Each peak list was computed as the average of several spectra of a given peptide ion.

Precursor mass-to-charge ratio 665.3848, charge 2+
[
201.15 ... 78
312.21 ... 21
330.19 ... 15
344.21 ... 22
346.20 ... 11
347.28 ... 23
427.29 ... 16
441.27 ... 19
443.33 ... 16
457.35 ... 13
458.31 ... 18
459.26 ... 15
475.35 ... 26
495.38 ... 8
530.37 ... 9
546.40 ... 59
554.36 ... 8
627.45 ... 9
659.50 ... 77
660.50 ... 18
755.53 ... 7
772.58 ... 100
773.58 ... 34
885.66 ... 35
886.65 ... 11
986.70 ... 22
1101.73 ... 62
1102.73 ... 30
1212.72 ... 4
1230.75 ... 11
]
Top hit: VEDTLLLAQVTK
Confidence: 99%
Other contenders: -
PTMs: none | Calculated mass: 1328.7551 Da | Intensity explained: 89% | Bonds covered: 9 of 11
Fragment assignments: 201.15 a2 | 330.19 y6++ or y3-NH3 | 344.21 b3 | 347.28 y3 | 427.29 b4-H2O | 443.33 y8++ | 457.35 y4-H2O | 458.31 y4-NH3 | 475.35 y4 | 530.37 a5 | 546.40 y5 | 659.50 y6 | 660.50 y6 iso1 | 755.53 y7-NH3 | 772.58 y7 | 773.58 y7 iso1 | 885.66 y8 | 886.65 y8 iso1 | 986.70 y9 | 1101.73 y10 | 1102.73 y10 iso1 | 1212.72 y11-H2O | 1230.75 y11

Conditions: Species of origin: Zea mays. Peptides were fragmented with HCD. Fragments were measured at unit resolution, so match them within 0.5 m/z.